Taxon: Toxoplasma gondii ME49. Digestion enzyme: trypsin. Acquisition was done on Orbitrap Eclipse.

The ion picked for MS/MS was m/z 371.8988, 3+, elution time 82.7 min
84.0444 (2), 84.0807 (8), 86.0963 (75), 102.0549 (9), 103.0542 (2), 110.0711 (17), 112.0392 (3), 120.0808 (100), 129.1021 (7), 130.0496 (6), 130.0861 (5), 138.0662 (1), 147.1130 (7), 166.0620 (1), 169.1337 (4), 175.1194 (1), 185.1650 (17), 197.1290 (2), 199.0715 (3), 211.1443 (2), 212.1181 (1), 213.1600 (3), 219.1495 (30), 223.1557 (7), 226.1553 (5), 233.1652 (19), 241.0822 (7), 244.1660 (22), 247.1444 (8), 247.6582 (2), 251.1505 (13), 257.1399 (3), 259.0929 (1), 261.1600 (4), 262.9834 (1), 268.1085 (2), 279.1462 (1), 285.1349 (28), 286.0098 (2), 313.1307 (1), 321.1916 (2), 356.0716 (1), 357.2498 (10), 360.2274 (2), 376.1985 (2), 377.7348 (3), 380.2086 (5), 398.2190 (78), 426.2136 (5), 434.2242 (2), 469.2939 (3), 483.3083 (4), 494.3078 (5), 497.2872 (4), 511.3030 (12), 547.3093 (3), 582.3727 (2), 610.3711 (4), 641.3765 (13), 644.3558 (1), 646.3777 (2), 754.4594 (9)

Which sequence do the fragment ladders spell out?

The neutral mass of the precursor (m/z 371.8988, 3+) is 1112.675 Da.

In the y series, reading runs from the C-terminus and begins at water plus a proton (19.018):
y1 147.1130: +128.0952 = K
y2 244.1660: +97.0530 = P
y3 357.2498: +113.0838 = L/I
y4 494.3078: +137.0580 = H
y5 641.3765: +147.0687 = F
y6 754.4594: +113.0829 = L/I
Step from the last y ion to MH+: 359.22 = a stretch of undetermined residues

Start at 1.007 (a proton) and follow the b series from the N-terminus:
b2 261.1600: +260.1527 = tentatively F + L/I, order unknown
b3 360.2274: +99.0674 = V

That gives {260.1527}VLFHLPK; these steps do not settle the rest. L is written for L/I.

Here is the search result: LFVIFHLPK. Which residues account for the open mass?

260.1527 Da is LF, whose residues add up to 260.152.
The whole peptide comes to 1112.675 Da, against 1112.675 measured.

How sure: 99%
Labelled peaks:
  147.1130 y1
  244.1660 y2
  357.2498 y3
  494.3078 y4
  247.6582 y4 2+
  641.3765 y5
  321.1916 y5 2+
  754.4594 y6
  377.7348 y6 2+
  261.1600 b2
  360.2274 b3
  129.1021 y1-H2O
  130.0861 y1-NH3
  226.1553 y2-H2O
  233.1652 a2
  185.1650 internal VI-CO
  211.1443 internal LP
  213.1600 internal VI
  219.1495 internal FV-CO
  223.1557 internal HL-CO
  247.1444 internal FV
  251.1505 internal HL
  257.1399 internal FH-CO
  285.1349 internal FH
  398.2190 internal IFH
  497.2872 internal VIFH
  511.3030 internal IFHL
  84.0807 immonium K-NH3
  86.0963 immonium L/I
  110.0711 immonium H
  120.0808 immonium F